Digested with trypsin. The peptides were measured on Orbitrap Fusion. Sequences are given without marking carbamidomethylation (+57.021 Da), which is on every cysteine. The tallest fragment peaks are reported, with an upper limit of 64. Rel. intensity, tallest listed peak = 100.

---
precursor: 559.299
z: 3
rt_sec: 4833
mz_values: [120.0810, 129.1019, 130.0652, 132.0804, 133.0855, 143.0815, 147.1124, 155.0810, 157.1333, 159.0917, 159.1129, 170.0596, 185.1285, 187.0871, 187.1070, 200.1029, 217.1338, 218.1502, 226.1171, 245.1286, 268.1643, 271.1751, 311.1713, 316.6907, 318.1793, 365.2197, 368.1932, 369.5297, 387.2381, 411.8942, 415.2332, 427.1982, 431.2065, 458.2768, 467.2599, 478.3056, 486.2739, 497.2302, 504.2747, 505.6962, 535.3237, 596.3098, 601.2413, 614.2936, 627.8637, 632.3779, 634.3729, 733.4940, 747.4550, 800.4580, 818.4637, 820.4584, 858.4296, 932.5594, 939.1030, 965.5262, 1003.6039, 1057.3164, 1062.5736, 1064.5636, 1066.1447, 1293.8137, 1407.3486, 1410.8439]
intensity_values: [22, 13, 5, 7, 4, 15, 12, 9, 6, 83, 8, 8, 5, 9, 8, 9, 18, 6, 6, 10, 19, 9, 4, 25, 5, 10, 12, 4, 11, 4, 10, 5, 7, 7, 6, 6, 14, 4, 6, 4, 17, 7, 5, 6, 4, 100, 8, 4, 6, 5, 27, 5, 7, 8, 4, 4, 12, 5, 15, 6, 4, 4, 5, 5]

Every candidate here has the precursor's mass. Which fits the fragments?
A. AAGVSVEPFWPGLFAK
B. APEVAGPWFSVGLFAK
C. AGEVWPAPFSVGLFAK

Answer: A
Number of matched b and y ions: 15 for A, 6 for B and 7 for C.

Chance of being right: 0.99
Peaks accounted for: 632.38 (y6), 159.09 (immonium W), 818.46 (y7), 316.69 (y6^2+), 120.08 (immonium F), 268.16 (y5^2+), 217.13 (int(PF-CO)), 535.32 (y5), 143.08 (b2), 1062.57 (y9), 486.27 (int(PGLFA)), 129.10 (y1-H2O), 368.19 (b5-H2O), 147.11 (y1), 365.22 (y3), 415.23 (int(PGLF)), 245.13 (int(PF)), 155.08 (int(PG)), 200.10 (b3), 159.11 (int(VS-CO)), 187.11 (int(VS)), 431.21 (int(PFW)), 596.31 (y10^2+), 858.43 (b9), 467.26 (b6-H2O), 218.15 (y2), 478.31 (y4), 318.18 (int(GLF)), 965.53 (y8)